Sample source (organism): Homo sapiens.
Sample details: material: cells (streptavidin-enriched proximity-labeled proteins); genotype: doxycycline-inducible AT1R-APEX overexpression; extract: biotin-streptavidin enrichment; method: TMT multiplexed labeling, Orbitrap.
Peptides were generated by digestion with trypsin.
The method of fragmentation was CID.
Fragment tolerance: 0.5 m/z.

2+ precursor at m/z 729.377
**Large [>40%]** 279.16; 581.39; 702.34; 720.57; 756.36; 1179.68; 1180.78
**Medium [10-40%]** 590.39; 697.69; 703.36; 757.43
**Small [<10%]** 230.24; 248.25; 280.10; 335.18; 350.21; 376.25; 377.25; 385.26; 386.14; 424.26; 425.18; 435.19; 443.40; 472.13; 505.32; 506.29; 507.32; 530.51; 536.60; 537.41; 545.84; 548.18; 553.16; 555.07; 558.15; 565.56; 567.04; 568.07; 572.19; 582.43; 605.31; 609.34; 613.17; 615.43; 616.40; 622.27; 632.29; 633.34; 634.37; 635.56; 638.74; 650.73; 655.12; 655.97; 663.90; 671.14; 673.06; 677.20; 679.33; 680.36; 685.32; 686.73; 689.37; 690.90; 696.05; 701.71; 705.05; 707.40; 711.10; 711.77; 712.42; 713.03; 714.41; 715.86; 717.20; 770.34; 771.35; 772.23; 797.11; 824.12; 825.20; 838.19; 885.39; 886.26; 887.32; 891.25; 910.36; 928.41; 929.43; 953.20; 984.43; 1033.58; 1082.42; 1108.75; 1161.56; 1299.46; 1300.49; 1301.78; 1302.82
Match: [+229.1629]-GVGSPEPGPTAPY (confidence 99%)
Mods: a TMT 6/10/11-plex tag on the N-terminus
Explained intensity: 59%
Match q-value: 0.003
Protein match: Palmitoyltransferase ZDHHC5 (ZDHHC5, Q9C0B5)
Residues: 618-630
Observed mass: 1456.739 Da
Cleavage: one end was not made by the enzyme
Stretches of unproven order: G1-V2, G3-S4, P5-E6, P9-T10, P12-Y13
Peak assignments:
m/z 279.16: y2
m/z 350.21: y3
m/z 386.14: b2
m/z 548.18: y5
m/z 605.31: y6
m/z 702.34: y7
m/z 703.36: y7 isotope
m/z 720.57: p-H2O^2
m/z 756.36: b6
m/z 757.43: b6 isotope
m/z 928.41: y9
m/z 929.43: y9 isotope
m/z 1108.75: b10
m/z 1161.56: b11-H2O
m/z 1179.68: b11
m/z 1180.78: b11 isotope